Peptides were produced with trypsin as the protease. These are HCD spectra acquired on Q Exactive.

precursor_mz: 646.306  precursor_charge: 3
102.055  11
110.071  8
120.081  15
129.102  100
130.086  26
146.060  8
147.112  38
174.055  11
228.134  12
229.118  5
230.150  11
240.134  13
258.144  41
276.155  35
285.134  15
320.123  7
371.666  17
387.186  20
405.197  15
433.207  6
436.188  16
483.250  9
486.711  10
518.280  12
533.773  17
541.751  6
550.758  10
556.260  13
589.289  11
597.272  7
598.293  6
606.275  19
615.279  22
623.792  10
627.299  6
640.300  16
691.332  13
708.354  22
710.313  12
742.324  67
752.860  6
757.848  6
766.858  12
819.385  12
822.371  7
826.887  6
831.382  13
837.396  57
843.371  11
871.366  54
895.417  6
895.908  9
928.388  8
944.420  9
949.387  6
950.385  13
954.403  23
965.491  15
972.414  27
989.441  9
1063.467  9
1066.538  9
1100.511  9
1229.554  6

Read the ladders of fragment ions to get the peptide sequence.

The 3+ precursor at m/z 646.306 corresponds to a neutral mass of 1935.896 Da.

The y ions, taken from the C-terminus, build up from water plus a proton (19.018):
y1 147.112: +128.094 = K
y2 276.155: +129.043 = E
y3 405.197: +129.042 = E
y4 518.280: +113.083 = L/I
y5 708.354: +190.074 = W(+3.99)
y6 837.396: +129.042 = E
y7 965.491: +128.095 = K
y8 1066.538: +101.047 = T
Gap from the last y ion to MH+: 870.37 = a gap, left open

b-ion series, N-terminus onward, starting at 1.007 (a proton):
b2 285.134: +284.127 = maybe F + H; order not shown
b4 556.260: +271.126 = maybe D + R; order not shown
b5 627.299: +71.039 = A
b6 742.324: +115.025 = D
b7 871.366: +129.042 = E
b8 972.414: +101.048 = T
b9 1100.511: +128.097 = K
b10 1229.554: +129.043 = E

Together the steps give <gap 284.127><gap 271.126>ADETKEW(+3.99)LEEK, with each open stretch written as its mass. Any L could be I.

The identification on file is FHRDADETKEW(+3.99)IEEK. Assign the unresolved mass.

Gap 284.127 -> FH (284.127)
Gap 271.126 -> RD (271.128)
The peptide's calculated mass is 1935.896 Da.

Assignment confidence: 0.90
Fragment ions: 102.055: immonium E | 110.071: immonium H | 120.081: immonium F | 129.102: y1-H2O+ | 130.086: y1-NH3+ | 147.112: y1+ | 230.150: int(TK) | 258.144: y2-H2O+ | 276.155: y2+ | 285.134: b2+ | 320.123: int(EW(+3.99)) | 371.666: b6++ | 387.186: y3-H2O+ | 405.197: y3+ | 433.207: int(EW(+3.99)I) | 436.188: b7++ | 483.250: y7++ | 486.711: b8++ | 518.280: y4+ | 533.773: y8++ | 541.751: b9-H2O++ | 550.758: b9++ | 556.260: b4+ | 589.289: y9-H2O++ | 598.293: y9++ | 606.275: b10-H2O++ | 615.279: b10++ | 627.299: b5+ | 640.300: precursor-H2O+++ | 691.332: y11++ | 708.354: y5+ | 710.313: b11++ | 742.324: b6+ | 757.848: b12-H2O++ | 766.858: b12++ | 819.385: y6-H2O+ | 822.371: b13-H2O++ | 826.887: y13++ | 831.382: b13++ | 837.396: y6+ | 843.371: a7+ | 871.366: b7+ | 895.417: y14++ | 895.908: b14++ | 944.420: a8+ | 954.403: b8-H2O+ | 965.491: y7+ | 972.414: b8+ | 1066.538: y8+ | 1100.511: b9+ | 1229.554: b10+